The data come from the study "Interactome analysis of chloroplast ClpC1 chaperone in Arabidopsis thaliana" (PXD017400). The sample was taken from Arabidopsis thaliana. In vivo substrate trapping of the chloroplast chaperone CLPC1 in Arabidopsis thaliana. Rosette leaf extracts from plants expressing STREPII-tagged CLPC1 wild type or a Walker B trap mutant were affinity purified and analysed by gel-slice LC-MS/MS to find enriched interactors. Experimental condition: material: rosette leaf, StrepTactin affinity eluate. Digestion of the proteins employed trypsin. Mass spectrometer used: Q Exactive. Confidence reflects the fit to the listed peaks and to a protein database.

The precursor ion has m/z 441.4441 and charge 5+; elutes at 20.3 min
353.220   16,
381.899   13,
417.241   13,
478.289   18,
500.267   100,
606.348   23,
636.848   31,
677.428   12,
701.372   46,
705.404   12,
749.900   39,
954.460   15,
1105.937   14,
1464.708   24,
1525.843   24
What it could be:
- LRHAQVPEEARELEKELR: 90%
Chemical formula: C94H159N31O30
Precursor error: -1.3 ppm
Intensity explained: 67%
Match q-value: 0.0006
From protein: Chaperone protein ClpC1, chloroplastic (CLPC1, Q9FI56)
Observed mass: 2202.184 Da
Marked peaks:
- 417.241: y(3)
- 636.848: y(10)^2
- 701.372: y(11)^2
- 749.900: y(12)^2
- 500.267: y(12)^3
- 478.289: b(4)
- 606.348: b(5)